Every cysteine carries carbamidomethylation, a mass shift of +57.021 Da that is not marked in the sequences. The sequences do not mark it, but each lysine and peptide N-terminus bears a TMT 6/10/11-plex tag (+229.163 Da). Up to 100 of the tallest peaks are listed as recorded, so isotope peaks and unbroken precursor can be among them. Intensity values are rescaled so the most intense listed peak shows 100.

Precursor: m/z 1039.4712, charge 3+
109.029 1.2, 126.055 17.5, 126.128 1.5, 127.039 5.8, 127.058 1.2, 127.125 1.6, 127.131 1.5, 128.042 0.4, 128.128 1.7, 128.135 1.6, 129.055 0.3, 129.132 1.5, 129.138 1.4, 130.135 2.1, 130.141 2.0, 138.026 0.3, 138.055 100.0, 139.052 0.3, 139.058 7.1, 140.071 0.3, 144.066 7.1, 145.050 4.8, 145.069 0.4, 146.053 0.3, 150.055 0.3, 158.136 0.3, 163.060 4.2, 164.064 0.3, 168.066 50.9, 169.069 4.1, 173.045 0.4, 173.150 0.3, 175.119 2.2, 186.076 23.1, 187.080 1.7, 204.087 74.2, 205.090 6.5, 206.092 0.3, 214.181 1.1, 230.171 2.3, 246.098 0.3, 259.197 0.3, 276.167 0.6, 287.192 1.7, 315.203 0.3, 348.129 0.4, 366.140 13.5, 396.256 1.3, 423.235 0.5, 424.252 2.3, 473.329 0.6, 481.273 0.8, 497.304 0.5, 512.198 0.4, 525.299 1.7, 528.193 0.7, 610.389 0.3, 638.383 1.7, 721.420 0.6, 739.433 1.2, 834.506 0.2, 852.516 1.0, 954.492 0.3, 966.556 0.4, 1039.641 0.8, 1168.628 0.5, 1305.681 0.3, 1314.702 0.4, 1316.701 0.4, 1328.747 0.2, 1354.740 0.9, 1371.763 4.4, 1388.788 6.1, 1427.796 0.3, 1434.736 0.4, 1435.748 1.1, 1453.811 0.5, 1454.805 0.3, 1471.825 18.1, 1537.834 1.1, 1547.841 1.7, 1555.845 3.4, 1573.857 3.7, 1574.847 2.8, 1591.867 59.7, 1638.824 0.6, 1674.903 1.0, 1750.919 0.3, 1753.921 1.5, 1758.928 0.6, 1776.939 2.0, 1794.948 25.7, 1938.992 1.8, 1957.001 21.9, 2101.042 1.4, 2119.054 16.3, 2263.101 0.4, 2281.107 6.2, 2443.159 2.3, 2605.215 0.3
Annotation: 175.119 y1 +R, 287.192 b1 +G, 424.252 b2 +H, 525.299 b3 +T, 638.383 b4 +L, 739.433 b5 +T, 396.256 a2, 610.389 a4, 138.055 HexNAc fragment, 144.066 HexNAc fragment, 168.066 HexNAc-2H2O, 186.076 HexNAc-H2O, 204.087 HexNAc, 366.140 HexHexNAc, 1388.788 Y0, 1591.867 Y1, 1794.948 Y2, 1957.001 Y3, 2119.054 Y4, 2281.107 Y5, 230.171 intact tag, 126.128 reporter, 127.125 reporter, 127.131 reporter, 128.128 reporter, 128.135 reporter, 129.132 reporter, 129.138 reporter, 130.135 reporter, 130.141 reporter, 139.058 HexNAc fragment 13C, 145.069 HexNAc fragment 13C, 169.069 HexNAc-2H2O 13C, 187.080 HexNAc-H2O 13C, 205.090 HexNAc 13C, 206.092 HexNAc 13C2
Call: GHTLTLNFTR carrying about 1728 Da of N-glycan of unsettled composition 0.90
Precursor neutral mass: 3115.392 Da

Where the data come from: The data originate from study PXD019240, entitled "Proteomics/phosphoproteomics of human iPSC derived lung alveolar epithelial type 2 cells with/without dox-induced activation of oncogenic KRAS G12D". Organism(s): Homo sapiens. Experimental condition: strain: iPSC line with NKX2-1 GFP and SFTPC tdTomato reporters; material: iPSC-derived alveolar epithelial type 2 cells; genotype: doxycycline-inducible KRAS G12D in AAVS1; extract: whole proteome; tmt mix: doxycycline vs vehicle. Digestion of the proteins employed trypsin. What were the spectra measured on? Q Exactive HF-X. The software merged each recognised isotope cluster into one peak at charge 1.